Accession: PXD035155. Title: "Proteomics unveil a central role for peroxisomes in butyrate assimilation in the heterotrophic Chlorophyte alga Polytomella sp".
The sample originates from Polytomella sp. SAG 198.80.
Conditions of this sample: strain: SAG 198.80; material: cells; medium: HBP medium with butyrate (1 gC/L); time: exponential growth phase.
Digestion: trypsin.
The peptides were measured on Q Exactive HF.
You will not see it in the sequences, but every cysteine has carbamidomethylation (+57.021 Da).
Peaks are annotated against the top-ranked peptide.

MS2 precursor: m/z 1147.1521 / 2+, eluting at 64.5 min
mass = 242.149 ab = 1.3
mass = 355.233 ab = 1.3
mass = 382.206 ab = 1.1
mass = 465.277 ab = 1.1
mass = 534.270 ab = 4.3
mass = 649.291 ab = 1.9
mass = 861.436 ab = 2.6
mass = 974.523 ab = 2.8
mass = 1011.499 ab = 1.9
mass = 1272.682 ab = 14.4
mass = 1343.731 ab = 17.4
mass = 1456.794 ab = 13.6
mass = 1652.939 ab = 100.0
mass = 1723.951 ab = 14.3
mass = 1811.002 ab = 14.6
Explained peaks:
534.270,y4
649.291,y5 +D
861.436,y7 +LV
974.523,y8 +L
1272.682,y11 +GQL
1343.731,y12 +A
1456.794,y13 +L
1652.939,y15 +PV
1723.951,y16 +A
1811.002,y17 +S
242.149,b2 +QI
355.233,b3 +L
465.277,b4-H2O
Best candidate: QILQSAPVLAGQLLLVDEVMR
How sure: very high, 99%
Runners-up: none found
Calculated mass: 2292.2875 Da | Precursor error: +0.9 ppm | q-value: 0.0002 | Protein: T-complex protein 1 subunit zeta (PPAR00522_LOCUS15288, A0A7S0VF85) | Precursor neutral mass: 2292.290 Da | Stretches of unproven order: Q1-I2, P7-V8, G11-L13, L15-V16, E18-R21